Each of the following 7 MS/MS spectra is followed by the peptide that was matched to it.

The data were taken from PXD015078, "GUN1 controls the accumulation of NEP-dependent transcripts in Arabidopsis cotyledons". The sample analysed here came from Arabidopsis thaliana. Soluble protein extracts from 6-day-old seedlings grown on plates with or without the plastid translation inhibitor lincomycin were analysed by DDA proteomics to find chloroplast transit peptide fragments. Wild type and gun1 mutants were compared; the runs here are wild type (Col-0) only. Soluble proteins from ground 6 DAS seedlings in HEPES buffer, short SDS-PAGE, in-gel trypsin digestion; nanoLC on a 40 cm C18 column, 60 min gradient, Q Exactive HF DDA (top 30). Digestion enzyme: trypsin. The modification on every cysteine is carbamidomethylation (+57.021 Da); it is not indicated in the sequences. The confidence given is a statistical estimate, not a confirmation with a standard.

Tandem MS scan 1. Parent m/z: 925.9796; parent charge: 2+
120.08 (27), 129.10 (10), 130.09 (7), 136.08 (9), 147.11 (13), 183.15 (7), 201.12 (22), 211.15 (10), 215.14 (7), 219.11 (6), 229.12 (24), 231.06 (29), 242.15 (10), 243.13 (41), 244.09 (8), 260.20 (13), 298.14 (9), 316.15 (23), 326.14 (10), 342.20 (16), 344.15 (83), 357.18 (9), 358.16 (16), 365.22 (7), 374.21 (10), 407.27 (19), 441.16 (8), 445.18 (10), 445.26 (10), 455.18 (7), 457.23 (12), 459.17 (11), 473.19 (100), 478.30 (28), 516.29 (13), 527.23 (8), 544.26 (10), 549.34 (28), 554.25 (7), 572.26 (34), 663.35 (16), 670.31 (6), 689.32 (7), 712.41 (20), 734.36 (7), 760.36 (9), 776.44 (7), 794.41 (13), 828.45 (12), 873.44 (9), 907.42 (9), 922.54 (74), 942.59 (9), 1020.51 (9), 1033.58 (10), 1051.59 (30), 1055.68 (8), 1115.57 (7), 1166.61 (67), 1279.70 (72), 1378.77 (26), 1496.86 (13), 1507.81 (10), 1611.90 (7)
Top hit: DDIEVLDEPLYAAFLK (confidence 99%)
Mass error: +5.2 ppm
Bonds covered: 13 of 15
What each peak is: 147.11 [y1], 260.20 [y2], 407.27 [y3], 478.30 [y4], 549.34 [y5], 712.41 [y6], 922.54 [y8], 1051.59 [y9], 1166.61 [y10], 1279.70 [y11], 1378.77 [y12], 1507.81 [y13], 231.06 [b2], 344.15 [b3], 473.19 [b4], 572.26 [b5], 129.10 [y1-18], 130.09 [y1-17], 1033.58 [y9-18], 326.14 [b3-18], 455.18 [b4-18], 554.25 [b5-18], 316.15 [a3], 544.26 [a5], 183.15 [internal-PL-28], 201.12 [internal-DI-28], 211.15 [internal-PL], 215.14 [internal-IE-28], 219.11 [internal-AF], 229.12 [internal-DI], 243.13 [internal-IE], 342.20 [internal-IEV], 358.16 [internal-DIE], 374.21 [internal-PLY], 457.23 [internal-DIEV], 516.29 [internal-PLYAA], 663.35 [internal-PLYAAF], 120.08 [Imm-F], 136.08 [Imm-Y]

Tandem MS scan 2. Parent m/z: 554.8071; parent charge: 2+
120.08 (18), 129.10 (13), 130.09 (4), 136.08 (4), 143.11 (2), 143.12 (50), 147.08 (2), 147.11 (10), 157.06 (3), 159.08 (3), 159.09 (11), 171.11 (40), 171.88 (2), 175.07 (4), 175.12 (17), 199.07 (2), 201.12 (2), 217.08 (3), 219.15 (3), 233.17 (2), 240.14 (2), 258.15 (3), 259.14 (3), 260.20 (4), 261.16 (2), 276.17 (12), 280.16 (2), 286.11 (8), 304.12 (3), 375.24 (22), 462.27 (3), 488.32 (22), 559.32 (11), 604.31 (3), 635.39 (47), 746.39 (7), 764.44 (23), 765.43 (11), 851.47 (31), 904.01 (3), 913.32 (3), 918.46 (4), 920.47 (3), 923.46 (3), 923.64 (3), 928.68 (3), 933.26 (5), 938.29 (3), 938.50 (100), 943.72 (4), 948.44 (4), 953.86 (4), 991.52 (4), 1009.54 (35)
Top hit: VASSEFIVTR (confidence 99%)
Mass error: +6.5 ppm
Bonds covered: 9 of 9
What each peak is: 175.12 [y1], 276.17 [y2], 375.24 [y3], 488.32 [y4], 635.39 [y5], 764.44 [y6], 851.47 [y7], 938.50 [y8], 1009.54 [y9], 171.11 [b2], 258.15 [b3], 259.14 [y2-17], 991.52 [y9-18], 240.14 [b3-18], 143.12 [a2], 147.08 [internal-SS-28], 157.06 [internal-SS-18], 159.08 [internal-AS], 175.07 [internal-SS], 201.12 [internal-VT], 233.17 [internal-FI-28], 261.16 [internal-FI], 286.11 [internal-SSE-18], 304.12 [internal-SSE], 120.08 [Imm-F]

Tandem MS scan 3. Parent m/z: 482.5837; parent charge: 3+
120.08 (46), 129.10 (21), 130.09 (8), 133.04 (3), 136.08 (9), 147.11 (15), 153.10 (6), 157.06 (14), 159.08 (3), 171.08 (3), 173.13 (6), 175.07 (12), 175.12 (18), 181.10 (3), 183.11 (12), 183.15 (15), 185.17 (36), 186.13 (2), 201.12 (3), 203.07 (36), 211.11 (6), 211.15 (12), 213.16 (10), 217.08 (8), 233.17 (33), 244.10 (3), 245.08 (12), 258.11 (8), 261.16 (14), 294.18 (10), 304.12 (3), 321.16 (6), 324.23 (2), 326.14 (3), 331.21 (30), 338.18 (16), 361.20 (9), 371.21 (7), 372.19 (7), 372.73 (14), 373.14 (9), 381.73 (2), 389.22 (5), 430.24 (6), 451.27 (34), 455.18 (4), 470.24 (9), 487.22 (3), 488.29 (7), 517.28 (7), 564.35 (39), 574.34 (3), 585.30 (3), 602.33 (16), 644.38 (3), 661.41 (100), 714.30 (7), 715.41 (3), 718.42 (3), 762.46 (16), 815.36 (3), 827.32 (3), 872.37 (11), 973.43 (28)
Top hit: VIFITGTDEHGEK (confidence 99%)
Mass error: +6.5 ppm
Bonds covered: 7 of 12
What each peak is: 147.11 [y1], 470.24 [y4], 714.30 [y6], 815.36 [y7], 872.37 [y8], 973.43 [y9], 487.22 [y9(2+)], 213.16 [b2], 129.10 [y1-18], 130.09 [y1-17], 185.17 [a2], 120.08 [Imm-F]

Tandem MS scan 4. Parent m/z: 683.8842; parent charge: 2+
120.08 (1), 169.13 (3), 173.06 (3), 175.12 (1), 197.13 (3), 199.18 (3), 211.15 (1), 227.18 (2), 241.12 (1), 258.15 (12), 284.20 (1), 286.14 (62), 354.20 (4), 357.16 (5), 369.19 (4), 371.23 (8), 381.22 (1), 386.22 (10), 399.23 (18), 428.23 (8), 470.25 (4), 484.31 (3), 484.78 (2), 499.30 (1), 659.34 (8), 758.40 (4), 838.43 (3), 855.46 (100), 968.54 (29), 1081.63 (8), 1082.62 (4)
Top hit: DGLILPVCIPNR (confidence 99%)
Mass error: +7.3 ppm
Bonds covered: 9 of 11
What each peak is: 175.12 [y1], 386.22 [y3], 499.30 [y4], 659.34 [y5], 758.40 [y6], 855.46 [y7], 428.23 [y7(2+)], 968.54 [y8], 484.78 [y8(2+)], 1081.63 [y9], 173.06 [b2], 286.14 [b3], 399.23 [b4], 369.19 [y3-17], 838.43 [y7-17], 381.22 [b4-18], 258.15 [a3], 371.23 [a4], 169.13 [internal-PV-28], 197.13 [internal-PV], 199.18 [internal-LI-28], 211.15 [internal-LP], 227.18 [internal-LI], 284.20 [internal-GLI], 357.16 [internal-PVC], 470.25 [internal-LPVC]

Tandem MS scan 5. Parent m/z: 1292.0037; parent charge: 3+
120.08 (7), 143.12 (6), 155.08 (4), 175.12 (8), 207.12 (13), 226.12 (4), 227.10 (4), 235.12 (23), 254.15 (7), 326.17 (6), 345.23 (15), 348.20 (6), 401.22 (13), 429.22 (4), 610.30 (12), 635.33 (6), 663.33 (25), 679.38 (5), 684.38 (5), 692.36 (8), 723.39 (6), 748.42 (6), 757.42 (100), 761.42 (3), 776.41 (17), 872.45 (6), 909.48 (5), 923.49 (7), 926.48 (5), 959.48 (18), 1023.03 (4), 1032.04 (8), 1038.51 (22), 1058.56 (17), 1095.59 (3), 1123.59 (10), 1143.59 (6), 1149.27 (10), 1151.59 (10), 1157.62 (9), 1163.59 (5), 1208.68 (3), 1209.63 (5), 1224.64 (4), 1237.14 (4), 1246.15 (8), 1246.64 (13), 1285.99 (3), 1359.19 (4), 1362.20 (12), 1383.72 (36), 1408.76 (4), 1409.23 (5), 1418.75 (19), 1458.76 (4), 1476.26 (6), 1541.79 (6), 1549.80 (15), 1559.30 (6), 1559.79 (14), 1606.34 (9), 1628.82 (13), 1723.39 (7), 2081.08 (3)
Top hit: [-17.0265]-QFGIPHLFDLPIRPTLSASGDSGTPEVVSDPLSDVAR (confidence 90%)
Mass error: +7.9 ppm
Bonds covered: 16 of 36
What each peak is: 175.12 [y1], 345.23 [y3], 757.42 [y7], 872.45 [y8], 959.48 [y9], 1058.56 [y10], 1157.62 [y11], 1383.72 [y13], 692.36 [y13(2+)], 1541.79 [y15], 1628.82 [y16], 1362.20 [y27(2+)], 1418.75 [y28(2+)], 1476.26 [y29(2+)], 1549.80 [y30(2+)], 1606.34 [y31(2+)], 1723.39 [y33(2+)], 429.22 [b4], 663.33 [b6], 776.41 [b7], 923.49 [b8], 1038.51 [b9], 1151.59 [b10], 1123.59 [b21(2+)], 1246.15 [b24(2+)], 1359.19 [b26(2+)], 1559.30 [b30(2+)], 1237.14 [b24-18(2+)], 401.22 [a4], 635.33 [a6], 748.42 [a7], 1285.99 [precursor-18(3+)], 207.12 [internal-PH-28], 227.10 [internal-PE], 235.12 [internal-PH], 326.17 [internal-DLP], 348.20 [internal-IPH], 610.30 [internal-PHLFD], 723.39 [internal-PHLFDL], 120.08 [Imm-F], 1246.64 [b24(2+)+i], 1559.79 [b30(2+)+i]

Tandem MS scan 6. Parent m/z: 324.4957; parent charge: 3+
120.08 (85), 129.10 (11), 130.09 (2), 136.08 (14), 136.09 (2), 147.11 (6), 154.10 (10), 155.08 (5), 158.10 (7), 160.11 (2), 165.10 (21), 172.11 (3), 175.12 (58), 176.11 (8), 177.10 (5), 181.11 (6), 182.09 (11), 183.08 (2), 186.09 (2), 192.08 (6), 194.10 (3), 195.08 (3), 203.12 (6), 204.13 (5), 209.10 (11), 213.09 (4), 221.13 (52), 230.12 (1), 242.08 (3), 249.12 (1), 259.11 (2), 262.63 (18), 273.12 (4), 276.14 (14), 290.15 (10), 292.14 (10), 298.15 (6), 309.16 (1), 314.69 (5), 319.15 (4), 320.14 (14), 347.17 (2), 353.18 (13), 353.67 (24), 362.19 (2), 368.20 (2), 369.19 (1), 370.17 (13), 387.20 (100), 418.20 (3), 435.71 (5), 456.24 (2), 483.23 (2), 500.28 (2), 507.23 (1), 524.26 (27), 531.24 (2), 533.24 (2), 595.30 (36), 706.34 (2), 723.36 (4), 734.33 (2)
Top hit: TFQAHPDR (confidence 99%)
Mass error: +3.3 ppm
Bonds covered: 7 of 7
What each peak is: 175.12 [y1], 290.15 [y2], 387.20 [y3], 194.10 [y3(2+)], 524.26 [y4], 262.63 [y4(2+)], 595.30 [y5], 298.15 [y5(2+)], 723.36 [y6], 435.71 [y7(2+)], 249.12 [b2], 273.12 [y2-17], 369.19 [y3-18], 370.17 [y3-17], 507.23 [y4-17], 706.34 [y6-17], 353.18 [y6-18(2+)], 353.67 [y6-17(2+)], 221.13 [a2], 181.11 [internal-AH-28], 209.10 [internal-AH], 213.09 [internal-PD], 276.14 [internal-FQ], 347.17 [internal-FQA], 120.08 [Imm-F]

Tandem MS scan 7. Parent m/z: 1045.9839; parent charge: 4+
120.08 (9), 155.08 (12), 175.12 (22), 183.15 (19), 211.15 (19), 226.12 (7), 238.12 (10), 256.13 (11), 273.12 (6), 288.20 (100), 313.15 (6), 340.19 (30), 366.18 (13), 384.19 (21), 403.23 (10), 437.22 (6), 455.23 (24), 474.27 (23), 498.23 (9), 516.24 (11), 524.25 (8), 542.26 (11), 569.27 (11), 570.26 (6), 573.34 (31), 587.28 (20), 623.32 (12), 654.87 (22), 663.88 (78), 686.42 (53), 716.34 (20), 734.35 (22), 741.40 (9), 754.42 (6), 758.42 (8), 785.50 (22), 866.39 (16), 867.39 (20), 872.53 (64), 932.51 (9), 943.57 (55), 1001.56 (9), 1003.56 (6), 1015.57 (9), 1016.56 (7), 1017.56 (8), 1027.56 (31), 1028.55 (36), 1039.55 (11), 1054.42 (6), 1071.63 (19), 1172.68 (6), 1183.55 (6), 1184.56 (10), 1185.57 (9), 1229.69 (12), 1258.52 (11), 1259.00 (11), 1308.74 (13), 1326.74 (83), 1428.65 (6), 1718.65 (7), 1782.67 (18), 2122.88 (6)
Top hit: AATSGQAFPQCVFDHWEM[+15.9949]M[+15.9949]SSDPLEPGTQASVLVADIR (confidence 90%)
Mass error: +2.1 ppm
Bonds covered: 17 of 37
What each peak is: 175.12 [y1], 288.20 [y2], 403.23 [y3], 474.27 [y4], 573.34 [y5], 686.42 [y6], 785.50 [y7], 872.53 [y8], 943.57 [y9], 1071.63 [y10], 1172.68 [y11], 1229.69 [y12], 1326.74 [y13], 663.88 [y13(2+)], 516.24 [b6], 587.28 [b7], 734.35 [b8], 1258.52 [b22(2+)], 1308.74 [y13-18], 654.87 [y13-18(2+)], 226.12 [b3-18], 313.15 [b4-18], 498.23 [b6-18], 569.27 [b7-18], 570.26 [b7-17], 716.34 [b8-18], 155.08 [internal-PG], 183.15 [internal-PL-28], 211.15 [internal-PL], 238.12 [internal-PGT-18], 256.13 [internal-PGT], 273.12 [internal-SGQ], 340.19 [internal-PLE], 384.19 [internal-PGTQ], 455.23 [internal-PGTQA], 542.26 [internal-PGTQAS], 120.08 [Imm-F]